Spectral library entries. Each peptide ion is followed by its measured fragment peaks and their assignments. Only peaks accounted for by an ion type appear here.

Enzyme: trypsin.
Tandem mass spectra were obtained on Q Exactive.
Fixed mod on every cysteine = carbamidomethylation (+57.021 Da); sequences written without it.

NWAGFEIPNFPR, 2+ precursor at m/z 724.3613
112.087|2 (imm. R-NH3)
120.082|26 (imm. F)
159.092|41 (imm. W)
175.120|3 (y(1))
177.102|3 (int GF-CO)
205.098|3 (int GF)
212.104|16 (int PN)
255.146|19 (y(2)-NH3)
272.171|16 (y(2))
273.135|89 (a(2))
283.119|9 (b(2)-H2O)
284.103|34 (b(2)-NH3)
301.130|40 (b(2))
334.140|3 (int GFE)
355.139|2 (b(3)-NH3)
359.171|18 (int PNF)
372.168|20 (b(3))
402.219|2 (y(3)-NH3)
405.177|3 (int AGFE)
419.240|3 (y(3))
516.255|4 (y(4)-NH3)
613.306|14 (y(5)-NH3)
630.337|74 (y(5))
743.421|40 (y(6))
872.458|30 (y(7))
1019.523|17 (y(8))
1076.552|90 (y(9))
1130.557|3 (y(10)-NH3)
1147.587|100 (y(10))
Posterior probability: 0.99

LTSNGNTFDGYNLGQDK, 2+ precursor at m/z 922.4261
120.081|4 (imm. F)
129.102|15 (y(1)-H2O)
130.086|4 (y(1)-NH3)
136.075|7 (imm. Y)
147.112|11 (y(1))
186.086|4 (int GQ)
187.144|23 (a(2))
197.128|22 (b(2)-H2O)
200.138|5 (int NL-CO)
202.082|18 (int SN)
215.138|23 (b(2))
216.098|3 (int NT)
228.134|6 (int NL)
244.092|4 (int QD)
262.139|33 (y(2))
284.159|12 (b(3)-H2O)
335.135|6 (int GYN)
372.189|9 (y(3)-H2O)
373.173|9 (y(3)-NH3)
390.198|5 (y(3))
447.220|100 (y(4))
560.302|40 (y(5))
657.311|9 (y(6)-NH3)
674.348|39 (y(6))
894.429|64 (y(8))
1009.450|63 (y(9))
1156.509|41 (y(10))
Posterior probability: 0.99